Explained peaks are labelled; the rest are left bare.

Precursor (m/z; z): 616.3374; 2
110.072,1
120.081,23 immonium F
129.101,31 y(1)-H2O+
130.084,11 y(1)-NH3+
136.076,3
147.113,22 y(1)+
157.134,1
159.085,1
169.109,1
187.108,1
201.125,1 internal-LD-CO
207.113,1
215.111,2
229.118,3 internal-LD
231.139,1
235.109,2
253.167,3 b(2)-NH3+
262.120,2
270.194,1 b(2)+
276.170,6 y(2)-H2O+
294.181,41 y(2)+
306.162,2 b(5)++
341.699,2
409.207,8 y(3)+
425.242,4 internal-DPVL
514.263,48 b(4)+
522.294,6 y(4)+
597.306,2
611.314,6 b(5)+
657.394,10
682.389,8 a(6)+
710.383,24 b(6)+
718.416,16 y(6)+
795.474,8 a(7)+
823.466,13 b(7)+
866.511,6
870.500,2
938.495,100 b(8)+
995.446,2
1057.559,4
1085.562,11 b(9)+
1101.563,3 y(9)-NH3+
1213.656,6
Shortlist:
#1 IREDPVLDFK - very strong, 99%
Chemical formula: C56H90N14O17
Mass error: -0.5 ppm
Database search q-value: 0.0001
Precursor neutral mass: 1230.660 Da
Order not shown by the fragments: I1-R2, E3-D4

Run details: The proteins were cleaved with trypsin.